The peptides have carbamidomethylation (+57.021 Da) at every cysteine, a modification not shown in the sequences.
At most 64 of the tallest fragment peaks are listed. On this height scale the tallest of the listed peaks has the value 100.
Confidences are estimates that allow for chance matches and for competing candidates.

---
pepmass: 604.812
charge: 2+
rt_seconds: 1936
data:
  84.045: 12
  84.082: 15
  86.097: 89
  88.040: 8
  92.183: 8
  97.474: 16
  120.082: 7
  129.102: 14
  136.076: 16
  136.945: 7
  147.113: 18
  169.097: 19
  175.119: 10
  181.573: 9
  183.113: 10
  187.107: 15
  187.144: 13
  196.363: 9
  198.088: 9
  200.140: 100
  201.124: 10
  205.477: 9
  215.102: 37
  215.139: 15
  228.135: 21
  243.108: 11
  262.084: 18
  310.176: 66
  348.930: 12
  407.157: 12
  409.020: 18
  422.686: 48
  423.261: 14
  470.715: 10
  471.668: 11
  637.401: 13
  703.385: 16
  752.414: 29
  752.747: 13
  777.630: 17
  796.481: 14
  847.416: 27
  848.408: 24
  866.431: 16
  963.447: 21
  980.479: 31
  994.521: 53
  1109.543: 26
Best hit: VDNQDTIIYK (99%)
Theoretical neutral mass: 1207.6085 Da; Explained intensity: 40%; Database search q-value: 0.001; Source protein: IFT81 calponin homology domain-containing protein (GSPATT00014663001, A0D9L6)
Labelled peaks: 147.113 (y1), 310.176 (y2), 423.261 (y3), 752.414 (y6), 994.521 (y8), 1109.543 (y9), 215.102 (b2), 129.102 (y1-H2O), 187.107 (a2), 84.045 (imm. Q-NH3), 84.082 (imm. K-NH3), 86.097 (imm. L/I), 88.040 (imm. D), 136.076 (imm. Y)

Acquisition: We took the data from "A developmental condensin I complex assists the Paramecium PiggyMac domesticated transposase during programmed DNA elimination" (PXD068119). Species: Paramecium tetraurelia. Digestion enzyme: trypsin. The instrument was timsTOF Pro 2.